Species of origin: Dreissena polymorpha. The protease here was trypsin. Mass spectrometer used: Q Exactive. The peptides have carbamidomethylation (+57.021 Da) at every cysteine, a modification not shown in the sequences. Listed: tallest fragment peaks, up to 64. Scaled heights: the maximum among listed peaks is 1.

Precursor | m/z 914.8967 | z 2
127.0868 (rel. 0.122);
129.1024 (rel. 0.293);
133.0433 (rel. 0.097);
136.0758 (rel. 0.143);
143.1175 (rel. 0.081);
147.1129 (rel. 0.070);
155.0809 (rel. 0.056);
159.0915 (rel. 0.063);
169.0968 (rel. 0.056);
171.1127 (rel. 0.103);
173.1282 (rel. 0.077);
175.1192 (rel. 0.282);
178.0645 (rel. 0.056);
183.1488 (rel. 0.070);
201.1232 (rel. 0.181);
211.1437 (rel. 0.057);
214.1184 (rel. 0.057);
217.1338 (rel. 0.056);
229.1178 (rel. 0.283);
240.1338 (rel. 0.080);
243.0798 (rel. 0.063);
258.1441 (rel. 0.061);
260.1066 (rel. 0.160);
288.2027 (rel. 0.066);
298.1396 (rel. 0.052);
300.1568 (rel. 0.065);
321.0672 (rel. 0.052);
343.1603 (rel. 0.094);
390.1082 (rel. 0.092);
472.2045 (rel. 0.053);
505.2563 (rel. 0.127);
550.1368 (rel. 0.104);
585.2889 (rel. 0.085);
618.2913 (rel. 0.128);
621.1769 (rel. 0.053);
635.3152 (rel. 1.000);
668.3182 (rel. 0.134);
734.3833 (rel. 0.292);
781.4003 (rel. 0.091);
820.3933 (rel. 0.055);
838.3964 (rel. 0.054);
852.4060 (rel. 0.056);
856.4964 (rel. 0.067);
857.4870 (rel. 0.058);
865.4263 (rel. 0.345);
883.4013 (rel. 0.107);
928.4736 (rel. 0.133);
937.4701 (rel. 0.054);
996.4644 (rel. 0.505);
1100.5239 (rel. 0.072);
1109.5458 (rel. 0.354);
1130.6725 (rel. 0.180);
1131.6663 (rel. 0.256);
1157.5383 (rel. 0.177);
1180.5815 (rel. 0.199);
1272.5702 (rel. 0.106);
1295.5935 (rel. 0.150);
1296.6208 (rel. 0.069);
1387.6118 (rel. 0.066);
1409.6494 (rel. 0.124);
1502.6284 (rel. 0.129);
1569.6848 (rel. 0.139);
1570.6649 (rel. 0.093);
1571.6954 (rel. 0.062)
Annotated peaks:
- 175.12: y1 +R
- 635.32: y5
- 734.38: y6 +V
- 865.43: y7 +M
- 996.46: y8 +M
- 1109.55: y9 +L
- 1180.58: y10 +A
- 1409.65: y12 +ND
- 1569.68: y13 +C
- 260.11: b2 +VC
- 618.29: y5-NH3
- 300.16: DAL internal
- 321.07: CC internal
- 390.11: CND internal
- 550.14: CCND internal
- 133.04: imm. C(cam)
Ranked matches: {"VCCNDALMMVPFSER": "99%"}
Elemental formula: C75H121N21O24S4
Monoisotopic mass: 1827.7776 Da
Precursor error: +0.7 ppm
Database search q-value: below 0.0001
Measured neutral mass: 1827.779 Da
Residues whose order the peaks leave open: V1-C2, N4-D5, P11-E14